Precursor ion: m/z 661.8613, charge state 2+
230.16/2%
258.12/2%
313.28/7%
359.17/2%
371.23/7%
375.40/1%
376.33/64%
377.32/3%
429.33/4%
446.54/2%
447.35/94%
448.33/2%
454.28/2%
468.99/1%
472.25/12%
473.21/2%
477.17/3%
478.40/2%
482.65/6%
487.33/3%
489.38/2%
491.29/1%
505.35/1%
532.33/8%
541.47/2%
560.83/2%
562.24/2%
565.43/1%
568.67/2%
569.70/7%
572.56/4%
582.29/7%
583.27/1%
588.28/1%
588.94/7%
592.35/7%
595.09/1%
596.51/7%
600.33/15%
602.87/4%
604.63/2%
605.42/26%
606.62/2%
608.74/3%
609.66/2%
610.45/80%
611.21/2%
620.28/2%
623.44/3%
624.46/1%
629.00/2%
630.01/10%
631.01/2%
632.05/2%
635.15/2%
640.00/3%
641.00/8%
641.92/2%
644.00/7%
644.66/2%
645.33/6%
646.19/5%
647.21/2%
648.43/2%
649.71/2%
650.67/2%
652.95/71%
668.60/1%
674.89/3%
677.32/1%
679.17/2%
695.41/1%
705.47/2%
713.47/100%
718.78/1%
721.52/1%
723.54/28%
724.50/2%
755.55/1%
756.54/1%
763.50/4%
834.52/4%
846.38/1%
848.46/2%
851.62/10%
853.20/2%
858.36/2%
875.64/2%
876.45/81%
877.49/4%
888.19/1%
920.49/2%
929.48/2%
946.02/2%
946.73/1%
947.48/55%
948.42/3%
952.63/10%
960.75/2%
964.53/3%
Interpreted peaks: 713.47 (b_7+) | 447.35 (y_2+) | 876.45 (b_8+) | 610.45 (y_3+) | 652.95 (parent-H2O++) | 376.33 (y_1+) | 947.48 (b_9+) | 723.54 (y_4+) | 605.42 (y_9++) | 600.33 (b_6+) | 472.25 (b_5+) | 851.62 (y_5+) | 952.63 (y_6+) | 371.23 (b_4+) | 582.29 (b_6-H2O+) | 877.49 (b_8+ isotope) | 429.33 (y_2-H2O+) | 834.52 (y_5-NH3+) | 948.42 (b_9+ isotope) | 377.32 (y_1+ isotope) | 454.28 (b_5-H2O+) | 858.36 (b_8-H2O+) | 724.50 (y_4+ isotope) | 448.33 (y_2+ isotope) | 473.21 (b_5+ isotope)
Assignment: [+42.0106]-AAGETQLYAK[+229.1629] (prob. 99%)
Modifications: acetylation on the N-terminus and a TMT 6/10/11-plex tag on K10
Formula: C56[13C]4H96N13[15N]O19
Calculated mass: 1321.7081 Da
Precursor error: -0.0 ppm
Explained intensity: 77%
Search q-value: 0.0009
Taxon: Homo sapiens
Neutral mass: 1321.708 Da
Order taken from the database: A2-E4

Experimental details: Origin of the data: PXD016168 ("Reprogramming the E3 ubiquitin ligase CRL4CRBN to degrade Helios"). This one is from Homo sapiens. Experimental condition: run type: fraction series; strain: Jurkat; material: cells; health: T-cell acute lymphoblastic leukemia cell line; time: 4 hours; tmt channels: vehicle (DMSO) x3, ALV1 1 µM, ALV2 1 µM; fraction: 24. Digest: trypsin. The instrument was Orbitrap Fusion Lumos, and the fragmentation method was CID. MS2 resolution: low (0.5 m/z tolerance).